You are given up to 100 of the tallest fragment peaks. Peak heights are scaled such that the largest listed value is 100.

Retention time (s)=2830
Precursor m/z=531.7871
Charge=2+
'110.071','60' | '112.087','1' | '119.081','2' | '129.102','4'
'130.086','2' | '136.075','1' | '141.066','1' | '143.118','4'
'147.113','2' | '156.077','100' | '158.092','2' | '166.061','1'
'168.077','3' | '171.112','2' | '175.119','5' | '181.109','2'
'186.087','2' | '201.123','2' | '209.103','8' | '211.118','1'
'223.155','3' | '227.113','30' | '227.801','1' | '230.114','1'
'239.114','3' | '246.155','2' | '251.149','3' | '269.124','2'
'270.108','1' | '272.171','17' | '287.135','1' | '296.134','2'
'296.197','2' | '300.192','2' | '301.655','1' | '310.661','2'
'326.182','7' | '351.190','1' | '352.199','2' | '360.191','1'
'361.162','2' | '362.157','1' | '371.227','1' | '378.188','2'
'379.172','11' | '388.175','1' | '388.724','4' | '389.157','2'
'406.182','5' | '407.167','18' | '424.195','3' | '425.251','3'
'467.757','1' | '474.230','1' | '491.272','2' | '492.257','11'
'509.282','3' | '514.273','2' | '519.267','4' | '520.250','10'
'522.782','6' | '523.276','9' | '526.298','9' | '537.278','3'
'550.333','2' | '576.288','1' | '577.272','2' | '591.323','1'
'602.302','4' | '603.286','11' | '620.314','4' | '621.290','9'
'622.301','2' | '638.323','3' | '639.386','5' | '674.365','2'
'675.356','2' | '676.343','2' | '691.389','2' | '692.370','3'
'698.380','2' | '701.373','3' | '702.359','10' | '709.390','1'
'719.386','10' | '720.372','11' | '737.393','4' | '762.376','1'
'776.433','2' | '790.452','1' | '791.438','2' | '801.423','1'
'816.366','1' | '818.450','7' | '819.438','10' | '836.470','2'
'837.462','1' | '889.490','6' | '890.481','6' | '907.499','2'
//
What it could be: {"QGTHITVVAH": "99%"}
PTMs: none | Chemical formula: C46H75N15O14 | Theoretical neutral mass: 1061.5618 Da | Precursor mass error: -2.0 ppm | Bond coverage: 9 of 9 | Source protein: Pyruvate dehydrogenase E1 component subunit beta, mitochondrial (Pdhb, Q9D051) | Species: Mus musculus | Precursor neutral mass: 1061.560 Da | Specificity: one end was not made by the enzyme
Annotated peaks: y1 156.077 | y2 227.113 | y3 326.182 | y4 425.251 | y5 526.298 | y6 639.386 | y7++ 388.724 | y9++ 467.757 | b2 186.087 | b3 287.135 | b4 424.195 | b5 537.278 | b6 638.323 | b7 737.393 | b9 907.499 | y2-H2O 209.103 | b2-H2O 168.077 | b3-H2O 269.124 | b3-NH3 270.108 | b4-H2O 406.182 | b4-NH3 407.167 | b5-H2O 519.267 | b5-NH3 520.250 | b6-H2O 620.314 | b6-H2O++ 310.661 | b7-H2O 719.386 | b7-NH3 720.372 | b7-H2O++ 360.191 | b8-H2O 818.450 | b8-NH3 819.438 | b9-H2O 889.490 | a2 158.092 | a5 509.282 | precursor-H2O++ 522.782 | precursor-NH3++ 523.276 | int. VA-CO 143.118 | int. VA 171.112 | int. TV 201.123 | int. TH-CO 211.118 | int. HI-CO 223.155 | int. TH 239.114 | int. HI 251.149 | int. GTH 296.134 | int. TVV 300.192 | int. THI 352.199 | int. TVVA 371.227 | imm. H 110.071

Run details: Organism(s): Mus musculus. Protease used: trypsin. Mass spectrometer Orbitrap Exploris 480, fragmentation HCD.